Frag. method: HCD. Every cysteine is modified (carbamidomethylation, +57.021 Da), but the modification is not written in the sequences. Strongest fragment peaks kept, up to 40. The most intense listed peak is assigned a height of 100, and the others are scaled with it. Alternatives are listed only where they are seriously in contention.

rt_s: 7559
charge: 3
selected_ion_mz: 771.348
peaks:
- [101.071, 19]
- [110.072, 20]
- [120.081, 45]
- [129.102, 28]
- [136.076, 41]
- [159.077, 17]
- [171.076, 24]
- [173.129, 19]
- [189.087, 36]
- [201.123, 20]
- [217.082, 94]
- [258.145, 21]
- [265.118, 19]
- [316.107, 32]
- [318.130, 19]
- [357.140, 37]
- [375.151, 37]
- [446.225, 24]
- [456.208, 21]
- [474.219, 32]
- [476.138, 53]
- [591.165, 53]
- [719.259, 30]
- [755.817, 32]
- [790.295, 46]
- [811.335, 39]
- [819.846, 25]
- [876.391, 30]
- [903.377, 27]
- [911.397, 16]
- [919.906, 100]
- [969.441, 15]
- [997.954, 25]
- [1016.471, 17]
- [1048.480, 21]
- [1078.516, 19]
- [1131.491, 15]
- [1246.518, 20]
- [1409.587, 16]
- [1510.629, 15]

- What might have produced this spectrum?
  1. TDTGVSLQTYDDLLAKDCHC | near certain, 99%

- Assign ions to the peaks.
  Q immonium 101.071, H immonium 110.072, Y immonium 136.076, internal-TG 159.077, internal-SL-28 173.129, a2 189.087, internal-SL 201.123, b2 217.082, internal-TGV 258.145, internal-TY 265.118, y2 316.107, b3 318.130, b4-18 357.140, b4 375.151, a5 446.225, b5-18 456.208, b5 474.219, y3 476.138, y4 591.165, y5 719.259, y12^2+ 755.817, y6 790.295, y13-17^2+ 811.335, y13^2+ 819.846, y14^2+ 876.391, y7 903.377, y15-17^2+ 911.397, y15^2+ 919.906, y16^2+ 969.441, y17^2+ 997.954, y8 1016.471, y18^2+ 1048.480, y9 1131.491, y10 1246.518, y11 1409.587, y12 1510.629

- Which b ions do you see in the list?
  b2, b3, b4 and b5.

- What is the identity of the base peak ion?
  The peak at m/z 919.906 is the ion y15^2+, which here means the last 15 residues (SLQTYDDLLAKDCHC), charge 2+.